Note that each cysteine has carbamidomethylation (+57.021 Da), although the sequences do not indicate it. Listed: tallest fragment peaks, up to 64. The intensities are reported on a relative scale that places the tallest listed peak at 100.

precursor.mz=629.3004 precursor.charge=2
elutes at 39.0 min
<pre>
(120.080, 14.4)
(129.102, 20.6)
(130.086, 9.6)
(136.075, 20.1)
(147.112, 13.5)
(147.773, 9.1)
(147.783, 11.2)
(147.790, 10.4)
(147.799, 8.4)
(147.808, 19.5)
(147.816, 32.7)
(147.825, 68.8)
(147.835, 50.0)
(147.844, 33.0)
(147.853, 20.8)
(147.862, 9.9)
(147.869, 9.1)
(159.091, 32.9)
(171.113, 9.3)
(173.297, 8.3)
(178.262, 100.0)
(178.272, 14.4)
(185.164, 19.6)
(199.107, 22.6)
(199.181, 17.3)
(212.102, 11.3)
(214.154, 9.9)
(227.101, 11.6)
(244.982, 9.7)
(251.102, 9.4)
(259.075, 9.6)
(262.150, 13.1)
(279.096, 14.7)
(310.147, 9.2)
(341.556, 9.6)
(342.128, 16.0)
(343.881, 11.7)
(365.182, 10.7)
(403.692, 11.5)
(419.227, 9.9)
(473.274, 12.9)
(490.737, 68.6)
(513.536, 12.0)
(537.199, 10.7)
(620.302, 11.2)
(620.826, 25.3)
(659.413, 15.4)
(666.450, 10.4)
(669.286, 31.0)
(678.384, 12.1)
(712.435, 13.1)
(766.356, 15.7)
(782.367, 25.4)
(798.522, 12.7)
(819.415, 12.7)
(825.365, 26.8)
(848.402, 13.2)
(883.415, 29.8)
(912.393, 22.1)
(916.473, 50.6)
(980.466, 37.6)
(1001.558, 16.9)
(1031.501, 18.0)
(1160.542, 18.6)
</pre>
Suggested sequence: PEDPSLLEDSR (80%) or other (20%)
Precursor neutral mass: 1256.586 Da
Peak annotations: 262.150 = y2 | 819.415 = y7 | 916.473 = y8 | 1031.501 = y9 | 1160.542 = y10 | 227.101 = b2 | 342.128 = b3 | 199.107 = a2 | 620.302 = precursor-18(2+)

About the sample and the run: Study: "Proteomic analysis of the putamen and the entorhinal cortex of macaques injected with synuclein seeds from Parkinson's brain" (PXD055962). Recorded for this sample: organism: Papio (baboon). The proteins underwent trypsin digestion. Spectra were recorded on Orbitrap Fusion Lumos using HCD fragmentation.